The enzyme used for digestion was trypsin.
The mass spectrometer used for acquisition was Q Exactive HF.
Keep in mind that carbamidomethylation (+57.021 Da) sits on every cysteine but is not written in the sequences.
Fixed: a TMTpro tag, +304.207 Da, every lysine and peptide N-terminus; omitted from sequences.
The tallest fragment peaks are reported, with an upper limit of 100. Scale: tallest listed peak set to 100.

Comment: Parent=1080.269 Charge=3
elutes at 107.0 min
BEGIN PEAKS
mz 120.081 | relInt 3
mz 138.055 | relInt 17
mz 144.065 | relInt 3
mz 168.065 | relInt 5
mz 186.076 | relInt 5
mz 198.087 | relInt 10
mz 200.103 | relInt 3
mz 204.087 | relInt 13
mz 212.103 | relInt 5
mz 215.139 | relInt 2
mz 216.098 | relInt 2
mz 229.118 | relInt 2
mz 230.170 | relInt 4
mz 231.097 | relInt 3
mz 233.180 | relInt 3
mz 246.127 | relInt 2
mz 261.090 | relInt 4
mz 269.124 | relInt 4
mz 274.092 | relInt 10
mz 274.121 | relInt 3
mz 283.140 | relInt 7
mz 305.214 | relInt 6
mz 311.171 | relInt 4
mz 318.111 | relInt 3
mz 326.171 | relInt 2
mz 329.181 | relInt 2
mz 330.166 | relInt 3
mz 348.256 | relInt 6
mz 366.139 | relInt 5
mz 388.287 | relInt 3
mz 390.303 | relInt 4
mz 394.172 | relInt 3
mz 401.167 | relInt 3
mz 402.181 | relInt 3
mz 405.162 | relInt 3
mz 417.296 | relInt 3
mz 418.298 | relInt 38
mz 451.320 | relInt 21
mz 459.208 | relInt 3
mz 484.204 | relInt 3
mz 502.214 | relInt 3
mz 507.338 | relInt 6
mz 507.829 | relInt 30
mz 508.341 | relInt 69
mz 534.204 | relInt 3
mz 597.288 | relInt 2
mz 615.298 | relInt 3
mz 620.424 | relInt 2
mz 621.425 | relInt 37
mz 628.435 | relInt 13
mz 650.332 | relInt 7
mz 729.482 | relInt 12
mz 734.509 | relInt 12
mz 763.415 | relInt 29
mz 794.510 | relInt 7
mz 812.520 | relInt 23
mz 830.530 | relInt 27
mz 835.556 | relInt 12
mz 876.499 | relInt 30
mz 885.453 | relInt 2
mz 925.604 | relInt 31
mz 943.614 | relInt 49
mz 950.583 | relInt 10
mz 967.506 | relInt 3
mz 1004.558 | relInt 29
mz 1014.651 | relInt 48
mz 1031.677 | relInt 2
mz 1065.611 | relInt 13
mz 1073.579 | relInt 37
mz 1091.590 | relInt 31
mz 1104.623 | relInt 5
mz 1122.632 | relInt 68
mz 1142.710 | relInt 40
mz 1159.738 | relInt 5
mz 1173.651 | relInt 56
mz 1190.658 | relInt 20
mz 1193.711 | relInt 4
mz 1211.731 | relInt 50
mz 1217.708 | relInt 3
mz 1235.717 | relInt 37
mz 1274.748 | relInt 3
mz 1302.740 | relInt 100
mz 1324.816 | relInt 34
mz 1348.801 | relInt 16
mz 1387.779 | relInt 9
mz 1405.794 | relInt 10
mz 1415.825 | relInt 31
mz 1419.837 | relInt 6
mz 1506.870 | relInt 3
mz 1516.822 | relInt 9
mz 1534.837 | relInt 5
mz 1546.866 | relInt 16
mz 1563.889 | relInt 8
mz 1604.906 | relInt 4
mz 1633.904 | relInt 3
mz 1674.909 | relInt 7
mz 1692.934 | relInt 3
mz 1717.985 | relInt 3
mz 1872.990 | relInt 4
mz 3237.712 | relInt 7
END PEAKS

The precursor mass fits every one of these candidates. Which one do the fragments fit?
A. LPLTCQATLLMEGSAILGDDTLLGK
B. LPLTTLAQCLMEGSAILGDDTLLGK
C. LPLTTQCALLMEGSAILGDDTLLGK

Best fit: B

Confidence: 0.99
Peak annotations: 1302.740: b9, 508.341: y2, 1122.632: y8, 943.614: b6, 1014.651: b7, 1142.710: b8, 418.298: b1, 1235.717: y9, 621.425: y3, 925.604: b6-H2O, 1415.825: b10, 830.530: b5, 812.520: b5-H2O, 451.320: y1, 1546.866: b11, 1348.801: y10, 1065.611: y7, 628.435: b3, 835.556: y5, 734.509: y4, 729.482: b4, 950.583: y6, 198.087: int(GSA-H2O), 1563.889: y13, 1674.909: y14-H2O, 305.214: intact tag, 1419.837: y11, 1104.623: y8-H2O, 1872.990: b15-H2O, 390.303: a1, 261.090: int(ME), 402.181: int(QCL), 318.111: int(MEG), 274.121: int(CL), 405.162: int(CLM), 200.103: int(AQ), 401.167: int(LGDD), 534.204: int(CLME), 1217.708: y9-H2O, 330.166: int(DTL), 1506.870: y12, 1692.934: y14, 1274.748: a9, 246.127: int(CL-CO), 216.098: int(GSA), 329.181: int(GSAI), 215.139: int(LT)